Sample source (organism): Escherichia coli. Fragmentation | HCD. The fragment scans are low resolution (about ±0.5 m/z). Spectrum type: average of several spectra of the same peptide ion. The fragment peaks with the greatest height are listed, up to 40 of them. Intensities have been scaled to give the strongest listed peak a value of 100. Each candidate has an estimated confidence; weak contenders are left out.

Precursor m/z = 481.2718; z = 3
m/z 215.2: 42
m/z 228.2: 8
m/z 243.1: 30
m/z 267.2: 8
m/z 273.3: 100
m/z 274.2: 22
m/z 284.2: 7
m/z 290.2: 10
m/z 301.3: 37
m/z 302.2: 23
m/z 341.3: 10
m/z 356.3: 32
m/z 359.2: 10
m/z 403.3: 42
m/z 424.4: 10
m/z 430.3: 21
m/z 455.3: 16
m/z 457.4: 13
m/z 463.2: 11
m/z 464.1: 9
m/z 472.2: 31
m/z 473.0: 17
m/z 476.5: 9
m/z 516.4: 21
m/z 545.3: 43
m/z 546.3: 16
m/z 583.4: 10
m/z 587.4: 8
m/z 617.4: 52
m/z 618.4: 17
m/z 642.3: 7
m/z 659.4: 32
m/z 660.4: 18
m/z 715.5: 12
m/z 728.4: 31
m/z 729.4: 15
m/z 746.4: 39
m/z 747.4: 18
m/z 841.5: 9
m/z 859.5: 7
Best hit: NQIVQLETILDR
Assignment confidence: 0.99
Mods: none
Molecular formula: C62H108N18O21
Calculated monoisotopic mass: 1440.7936 Da
Intensity explained: 43%
Source protein: Protein YciE (yciE, P21363)
Position in protein: 51-62
Order taken from the database: N1-Q2, D11-R12
Fragment matches: a2 215.2, b4(2+) 228.2, b2 243.1, y2 290.2, b3 356.3, y3 403.3, y7(2+) 430.3, b4 455.3, y4 516.4, b5 583.4, y5 617.4, y5+i 618.4, y6 746.4, y6+i 747.4, y7-18 841.5, y7 859.5